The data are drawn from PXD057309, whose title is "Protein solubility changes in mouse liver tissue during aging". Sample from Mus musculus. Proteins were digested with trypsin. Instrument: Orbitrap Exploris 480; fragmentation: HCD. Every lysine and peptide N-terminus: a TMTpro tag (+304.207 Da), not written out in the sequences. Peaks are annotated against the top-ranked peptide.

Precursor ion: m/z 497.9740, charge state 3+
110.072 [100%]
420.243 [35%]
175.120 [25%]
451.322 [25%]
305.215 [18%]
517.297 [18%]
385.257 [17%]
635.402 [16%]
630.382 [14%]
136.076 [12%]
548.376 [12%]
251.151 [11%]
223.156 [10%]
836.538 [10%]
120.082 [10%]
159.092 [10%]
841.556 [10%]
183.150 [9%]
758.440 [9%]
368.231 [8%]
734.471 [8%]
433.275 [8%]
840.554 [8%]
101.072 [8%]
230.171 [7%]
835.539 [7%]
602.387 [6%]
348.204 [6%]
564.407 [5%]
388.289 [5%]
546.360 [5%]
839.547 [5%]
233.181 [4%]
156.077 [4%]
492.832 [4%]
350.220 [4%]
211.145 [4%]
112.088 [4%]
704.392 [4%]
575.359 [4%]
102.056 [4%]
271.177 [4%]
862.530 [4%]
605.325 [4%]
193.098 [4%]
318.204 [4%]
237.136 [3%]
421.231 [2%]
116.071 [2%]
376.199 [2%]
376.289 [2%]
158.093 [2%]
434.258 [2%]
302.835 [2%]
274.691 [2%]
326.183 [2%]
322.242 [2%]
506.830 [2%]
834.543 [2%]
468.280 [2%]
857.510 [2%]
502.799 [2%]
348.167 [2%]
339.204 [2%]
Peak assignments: 110.072 is H immonium, 420.243 is b1, 175.120 is y1, 305.215 is tag ion, 517.297 is b2, 385.257 is y3, 635.402 is y5, 630.382 is b3, 251.151 is int. HL, 223.156 is int. HL-CO, 183.150 is int. PL-CO, 758.440 is b4, 368.231 is y3-NH3, 734.471 is y6, 101.072 is Q immonium, 602.387 is a3, 348.204 is int. HLP, 350.220 is int. VHL, 211.145 is int. PL, 112.088 is R-NH3 immonium, 271.177 is y2-NH3, 862.530 is y7, 318.204 is y5++, 237.136 is int. VH, 158.093 is y1-NH3, 857.510 is b5, 339.204 is int. PLQ
Putative peptide: DPLQVHLPLR
How sure: 0.99
Mods: only the fixed ones | Elemental formula: C62[13C]7H115N17[15N]2O17 | Precursor error: +7.2 ppm | Backbone bonds with an ion: 7 of 9 | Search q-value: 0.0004 | Organism: Mus musculus | Order not shown by the fragments: H6-L7, P8-L9